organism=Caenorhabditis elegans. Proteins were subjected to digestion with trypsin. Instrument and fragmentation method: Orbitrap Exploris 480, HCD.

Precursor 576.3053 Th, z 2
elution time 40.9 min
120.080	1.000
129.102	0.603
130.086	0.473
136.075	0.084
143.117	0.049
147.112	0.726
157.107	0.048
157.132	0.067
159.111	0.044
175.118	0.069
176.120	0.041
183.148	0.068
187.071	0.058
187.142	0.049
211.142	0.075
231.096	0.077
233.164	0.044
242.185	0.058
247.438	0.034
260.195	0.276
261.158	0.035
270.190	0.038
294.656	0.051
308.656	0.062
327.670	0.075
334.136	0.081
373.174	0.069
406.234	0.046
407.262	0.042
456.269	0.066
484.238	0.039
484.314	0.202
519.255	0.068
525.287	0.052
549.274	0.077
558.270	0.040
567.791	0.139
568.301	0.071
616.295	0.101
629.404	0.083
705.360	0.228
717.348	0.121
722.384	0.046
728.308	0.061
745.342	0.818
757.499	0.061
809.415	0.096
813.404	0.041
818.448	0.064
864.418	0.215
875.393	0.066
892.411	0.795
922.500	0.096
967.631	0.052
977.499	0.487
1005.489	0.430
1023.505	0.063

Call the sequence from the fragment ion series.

Taking the precursor at m/z 576.3053 with its charge of 2+, we get a neutral mass of 1150.596 Da.

y ladder (C-terminus first), start = water + proton (19.018):
y1 147.112: +128.094 = K
y2 260.195: +113.083 = L/I
y3 407.262: +147.067 = F
Interval from the last y ion to the full peptide (MH+): 744.34 = unidentified residues

Reading from the N-terminal end, the b series starts at a proton (1.007):
b2 270.190: +269.183 = possibly L/I + R
b3 456.269: +186.079 = W
b4 616.295: +160.026 = C(+57.02)
b5 745.342: +129.047 = E
b6 892.411: +147.069 = F
b7 1005.489: +113.078 = L/I
Remainder from the last b ion to MH+ minus water: 128.10 = K

From these steps alone: [269.183]WC[Carbamidomethyl]EFLK. L is written for L/I.

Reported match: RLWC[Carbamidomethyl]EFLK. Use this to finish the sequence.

RL weighs 269.185, for the gap of 269.183.
Calculated mass 1150.596 Da; observed 1150.596 Da.

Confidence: 0.99
Ion assignments: 120.080 = imm(F), 129.102 = y1-H2O, 130.086 = y1-NH3, 147.112 = y1, 233.164 = int(FL-CO), 242.185 = y2-H2O, 260.195 = y2, 261.158 = int(FL), 270.190 = b2, 308.656 = b4++, 373.174 = b5++, 407.262 = y3, 456.269 = b3, 567.791 = p-NH3++, 616.295 = b4, 717.348 = a5, 728.308 = b5-NH3, 745.342 = b5, 864.418 = a6, 875.393 = b6-NH3, 892.411 = b6, 977.499 = y7-H2O, 1005.489 = b7